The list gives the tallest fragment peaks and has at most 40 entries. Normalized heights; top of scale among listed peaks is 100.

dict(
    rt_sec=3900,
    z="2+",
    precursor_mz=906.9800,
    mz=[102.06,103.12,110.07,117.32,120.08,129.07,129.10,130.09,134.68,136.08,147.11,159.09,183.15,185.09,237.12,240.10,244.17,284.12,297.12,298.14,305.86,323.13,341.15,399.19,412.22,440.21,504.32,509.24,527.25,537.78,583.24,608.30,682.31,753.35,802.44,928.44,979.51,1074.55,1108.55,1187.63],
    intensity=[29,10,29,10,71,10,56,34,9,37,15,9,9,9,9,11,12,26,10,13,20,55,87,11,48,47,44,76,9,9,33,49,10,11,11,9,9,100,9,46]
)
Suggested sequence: QTQ(-nh3)VSVLPEGGETPLFK
Certainty: outside chance
Lower-ranked matches: Q(-nh3)TQVSVLPEGGETPLFK [outside chance]
The peaks do not settle the modification site.
Measured neutral mass: 1811.945 Da
Peak identities (top candidate):
ion	m/z
imm E	102.06
imm F	120.08
y1-H2O	129.10
y1-NH3	130.09
y1	147.11
internal PEG	284.12
internal Q(-nh3)VS	298.14
b3-H2O	323.13
b3	341.15
internal TQ(-nh3)VS	399.19
a4	412.22
b4	440.21
y4	504.32
b5-H2O	509.24
b5	527.25
y10 2+	537.78
b6-H2O	608.30
y10	1074.55
y11	1187.63

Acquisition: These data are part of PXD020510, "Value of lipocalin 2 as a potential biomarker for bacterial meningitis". The sample originates from Homo sapiens. The proteins had been digested by trypsin. What were the spectra measured on? Q Exactive HF.